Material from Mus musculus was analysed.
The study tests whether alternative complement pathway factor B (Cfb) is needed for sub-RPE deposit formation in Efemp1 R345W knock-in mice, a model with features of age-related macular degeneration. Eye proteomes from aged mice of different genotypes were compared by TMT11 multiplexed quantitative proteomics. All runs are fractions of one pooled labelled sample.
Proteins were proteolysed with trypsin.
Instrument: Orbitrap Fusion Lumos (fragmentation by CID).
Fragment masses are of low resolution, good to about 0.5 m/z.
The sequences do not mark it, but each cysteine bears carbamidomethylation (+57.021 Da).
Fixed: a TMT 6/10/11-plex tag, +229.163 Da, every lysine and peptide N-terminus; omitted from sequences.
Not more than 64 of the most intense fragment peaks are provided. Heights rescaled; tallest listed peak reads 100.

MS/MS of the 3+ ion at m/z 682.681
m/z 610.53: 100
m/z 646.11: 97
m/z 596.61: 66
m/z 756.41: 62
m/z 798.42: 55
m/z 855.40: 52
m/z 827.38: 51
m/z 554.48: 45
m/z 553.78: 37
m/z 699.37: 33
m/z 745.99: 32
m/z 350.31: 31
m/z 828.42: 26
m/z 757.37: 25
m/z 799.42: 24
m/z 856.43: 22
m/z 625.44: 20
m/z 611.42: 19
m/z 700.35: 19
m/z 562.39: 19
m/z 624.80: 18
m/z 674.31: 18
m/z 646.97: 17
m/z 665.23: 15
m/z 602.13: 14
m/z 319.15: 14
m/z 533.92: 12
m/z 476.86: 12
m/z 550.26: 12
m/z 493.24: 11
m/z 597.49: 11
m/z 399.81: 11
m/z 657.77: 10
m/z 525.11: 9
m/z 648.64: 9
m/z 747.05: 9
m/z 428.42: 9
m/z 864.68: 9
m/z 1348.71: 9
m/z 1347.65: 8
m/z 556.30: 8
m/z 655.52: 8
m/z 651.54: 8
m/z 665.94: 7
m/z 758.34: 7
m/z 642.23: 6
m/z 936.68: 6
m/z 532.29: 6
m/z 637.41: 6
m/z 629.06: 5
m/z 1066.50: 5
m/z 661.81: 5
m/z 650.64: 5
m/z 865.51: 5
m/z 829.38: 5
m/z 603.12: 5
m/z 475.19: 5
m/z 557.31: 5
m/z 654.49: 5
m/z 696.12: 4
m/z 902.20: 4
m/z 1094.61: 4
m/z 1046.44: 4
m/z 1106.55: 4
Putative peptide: GPP[+15.9949]GPM[+15.9949]GPPGLAGPPGESGR (prob. 45%); alternatively GPP[+15.9949]GP[+15.9949]MGPPGLAGPPGESGR (prob. 25%); alternatively anything else (prob. 30%)
Neutral mass: 2045.021 Da
Identified fragments, assuming the first: 319.15 is y3+; 350.31 is y7++; 399.81 is b6++; 428.42 is b7++; 476.86 is b8++; 553.78 is b10++; 596.61 is y13++; 610.53 is b11++; 624.80 is y14++; 646.11 is b12++; 674.31 is b13++; 699.37 is y7+; 700.35 is y7+ isotope; 756.41 is y8+; 757.37 is y8+ isotope; 798.42 is b6+; 799.42 is b6+ isotope; 827.38 is y9+; 828.42 is y9+ isotope; 855.40 is b7+; 856.43 is b7+ isotope; 864.68 is b17++; 936.68 is b19++; 1094.61 is y12+; 1106.55 is b10+; 1347.65 is b13+; 1348.71 is b13+ isotope